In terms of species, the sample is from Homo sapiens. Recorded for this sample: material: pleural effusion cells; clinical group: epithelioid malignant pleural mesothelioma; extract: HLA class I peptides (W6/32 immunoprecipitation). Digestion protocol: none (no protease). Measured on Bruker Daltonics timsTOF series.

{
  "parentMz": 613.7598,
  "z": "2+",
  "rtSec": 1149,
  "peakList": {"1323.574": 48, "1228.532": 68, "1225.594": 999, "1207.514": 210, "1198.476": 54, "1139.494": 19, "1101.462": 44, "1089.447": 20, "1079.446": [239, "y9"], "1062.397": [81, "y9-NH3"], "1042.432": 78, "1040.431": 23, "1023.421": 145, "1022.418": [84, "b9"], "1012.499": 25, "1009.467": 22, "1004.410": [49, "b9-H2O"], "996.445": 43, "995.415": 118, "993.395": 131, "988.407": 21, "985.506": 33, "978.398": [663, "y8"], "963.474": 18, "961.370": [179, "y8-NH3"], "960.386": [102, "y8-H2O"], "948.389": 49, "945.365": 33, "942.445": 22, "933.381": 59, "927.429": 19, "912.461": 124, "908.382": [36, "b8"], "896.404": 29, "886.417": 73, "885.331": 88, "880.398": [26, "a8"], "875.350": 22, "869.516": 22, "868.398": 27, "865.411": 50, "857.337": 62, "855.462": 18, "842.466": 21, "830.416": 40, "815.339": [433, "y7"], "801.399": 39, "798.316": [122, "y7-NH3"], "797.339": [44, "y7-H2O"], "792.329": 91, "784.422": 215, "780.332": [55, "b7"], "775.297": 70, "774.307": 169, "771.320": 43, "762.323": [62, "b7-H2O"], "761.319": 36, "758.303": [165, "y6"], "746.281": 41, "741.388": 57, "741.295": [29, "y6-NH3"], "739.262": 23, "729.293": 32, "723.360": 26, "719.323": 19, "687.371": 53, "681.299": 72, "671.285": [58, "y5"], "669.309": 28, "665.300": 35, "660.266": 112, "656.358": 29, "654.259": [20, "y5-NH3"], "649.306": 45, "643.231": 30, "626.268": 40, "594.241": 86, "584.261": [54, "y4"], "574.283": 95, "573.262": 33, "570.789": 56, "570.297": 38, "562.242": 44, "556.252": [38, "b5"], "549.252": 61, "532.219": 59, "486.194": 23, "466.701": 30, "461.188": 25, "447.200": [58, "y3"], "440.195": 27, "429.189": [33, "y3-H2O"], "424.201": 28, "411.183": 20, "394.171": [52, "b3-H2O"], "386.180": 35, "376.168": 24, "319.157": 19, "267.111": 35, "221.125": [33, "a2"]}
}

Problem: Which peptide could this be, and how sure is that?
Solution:
- FTYGSSHQNW | 0.99

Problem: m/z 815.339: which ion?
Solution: The signal at m/z 815.339 corresponds to y7, namely the last 7 residues (GSSHQNW), charge 1+.

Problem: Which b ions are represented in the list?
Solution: b5, b7, b8 and b9.

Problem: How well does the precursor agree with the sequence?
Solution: By calculation the m/z is 613.7649, which means an error of -8.3 ppm.